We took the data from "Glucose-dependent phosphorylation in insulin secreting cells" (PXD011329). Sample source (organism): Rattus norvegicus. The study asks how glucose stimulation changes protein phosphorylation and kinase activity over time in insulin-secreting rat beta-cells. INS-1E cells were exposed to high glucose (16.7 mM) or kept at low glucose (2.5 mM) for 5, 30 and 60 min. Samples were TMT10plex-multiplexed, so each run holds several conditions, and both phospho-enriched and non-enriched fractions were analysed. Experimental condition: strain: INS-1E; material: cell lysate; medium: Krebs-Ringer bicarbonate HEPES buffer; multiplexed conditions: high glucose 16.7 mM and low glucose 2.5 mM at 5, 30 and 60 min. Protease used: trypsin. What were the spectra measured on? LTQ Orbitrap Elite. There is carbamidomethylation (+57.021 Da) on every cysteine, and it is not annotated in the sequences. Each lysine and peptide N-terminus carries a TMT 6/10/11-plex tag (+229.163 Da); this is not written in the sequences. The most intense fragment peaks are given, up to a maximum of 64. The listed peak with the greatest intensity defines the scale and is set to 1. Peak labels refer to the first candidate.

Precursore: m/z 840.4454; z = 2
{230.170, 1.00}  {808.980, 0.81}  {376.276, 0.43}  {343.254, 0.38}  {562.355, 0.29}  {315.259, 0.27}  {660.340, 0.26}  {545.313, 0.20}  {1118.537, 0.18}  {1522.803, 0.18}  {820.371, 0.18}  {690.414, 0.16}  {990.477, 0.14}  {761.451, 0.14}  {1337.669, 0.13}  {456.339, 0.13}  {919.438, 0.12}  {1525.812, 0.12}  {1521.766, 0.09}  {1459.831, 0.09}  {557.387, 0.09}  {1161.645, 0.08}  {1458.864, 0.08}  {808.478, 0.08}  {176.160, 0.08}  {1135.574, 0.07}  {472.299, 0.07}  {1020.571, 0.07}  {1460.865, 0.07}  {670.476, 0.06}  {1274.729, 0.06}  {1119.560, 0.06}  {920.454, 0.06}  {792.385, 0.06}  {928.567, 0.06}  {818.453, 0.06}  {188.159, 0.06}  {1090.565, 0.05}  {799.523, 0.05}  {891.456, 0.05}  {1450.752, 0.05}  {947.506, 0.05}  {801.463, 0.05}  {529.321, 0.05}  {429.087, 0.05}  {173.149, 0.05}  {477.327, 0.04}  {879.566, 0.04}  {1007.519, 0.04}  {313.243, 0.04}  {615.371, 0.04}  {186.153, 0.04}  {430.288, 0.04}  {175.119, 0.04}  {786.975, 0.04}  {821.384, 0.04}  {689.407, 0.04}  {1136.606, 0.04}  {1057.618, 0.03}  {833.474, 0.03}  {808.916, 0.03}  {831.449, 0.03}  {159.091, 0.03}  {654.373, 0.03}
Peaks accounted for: 376.276 (y1); 562.355 (y2); 690.414 (y3); 761.451 (y4); 1135.574 (y7); 343.254 (b1); 430.288 (b2); 545.313 (b3); 660.340 (b4); 820.371 (b5); 919.438 (b6); 990.477 (b7); 1118.537 (b8); 315.259 (a1); 159.091 (W immonium); 230.170 (whole tag)
Assignment: ISDDCVAQWK (99%)
Mods: only the fixed ones | Mass error: +0.5 ppm | Protein match: Tyrosine--tRNA ligase, cytoplasmic (Yars1, Q4KM49) | Location: 497-506 | Protein's organism: Rattus norvegicus | Order not shown by the fragments: none